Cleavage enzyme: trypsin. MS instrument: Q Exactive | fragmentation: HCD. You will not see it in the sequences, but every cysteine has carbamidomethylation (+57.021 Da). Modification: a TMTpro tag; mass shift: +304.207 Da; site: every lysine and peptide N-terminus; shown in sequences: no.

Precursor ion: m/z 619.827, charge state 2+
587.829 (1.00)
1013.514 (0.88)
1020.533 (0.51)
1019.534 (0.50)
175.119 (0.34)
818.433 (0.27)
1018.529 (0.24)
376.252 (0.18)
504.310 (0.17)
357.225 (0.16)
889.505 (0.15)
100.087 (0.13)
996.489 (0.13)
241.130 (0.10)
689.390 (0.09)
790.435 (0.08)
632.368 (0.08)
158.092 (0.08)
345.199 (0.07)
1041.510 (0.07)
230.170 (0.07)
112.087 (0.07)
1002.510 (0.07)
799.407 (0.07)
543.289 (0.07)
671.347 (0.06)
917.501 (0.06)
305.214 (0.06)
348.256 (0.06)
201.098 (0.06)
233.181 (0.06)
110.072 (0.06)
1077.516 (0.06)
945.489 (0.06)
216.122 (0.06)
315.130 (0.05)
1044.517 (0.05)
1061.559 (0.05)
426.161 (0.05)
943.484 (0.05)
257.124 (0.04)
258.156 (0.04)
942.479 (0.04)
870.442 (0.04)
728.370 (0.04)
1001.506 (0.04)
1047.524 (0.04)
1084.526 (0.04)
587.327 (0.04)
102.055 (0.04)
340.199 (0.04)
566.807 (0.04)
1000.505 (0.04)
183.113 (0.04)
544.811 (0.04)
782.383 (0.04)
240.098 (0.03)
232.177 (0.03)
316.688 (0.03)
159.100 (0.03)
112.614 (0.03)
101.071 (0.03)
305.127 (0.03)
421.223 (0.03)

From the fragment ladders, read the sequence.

With m/z 619.827 and charge 2+, the precursor has a neutral mass of 1237.639 Da.

b ions in order from the N-terminus, measured from a proton (1.007):
b1 376.252: +375.245 = A with the terminal +304.21
b2 504.310: +128.058 = Q
b3 632.368: +128.058 = Q
b4 689.390: +57.022 = G
b5 818.433: +129.043 = E
b6 917.501: +99.068 = V
The last b ion falls 303.14 short of MH+ minus water, which corresponds to a mass that would fit M(+15.99) + R

Result: AQQGEV<gap 303.14>, incomplete where a mass is shown.

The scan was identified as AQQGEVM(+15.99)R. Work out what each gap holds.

- M(+15.99)R: calculated 303.137, observed 303.14
The peptide's calculated mass is 1237.641 Da.

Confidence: 0.99
Fragment annotation:
m/z 587.83: parent-CH4SO++
m/z 175.12: y1
m/z 818.43: b5
m/z 376.25: b1
m/z 504.31: b2
m/z 357.23: y3-CH4SO
m/z 889.51: a6
m/z 689.39: b4
m/z 790.44: a5
m/z 632.37: b3
m/z 158.09: y1-NH3
m/z 112.09: Imm-R-NH3
m/z 799.41: y7-CH4SO
m/z 543.29: y5-CH4SO
m/z 671.35: y6-CH4SO
m/z 917.50: b6
m/z 305.21: tag ion
m/z 348.26: a1
m/z 258.16: y2-CH4SO
m/z 102.06: Imm-E
m/z 101.07: Imm-Q
m/z 305.13: y2-NH3
m/z 421.22: y3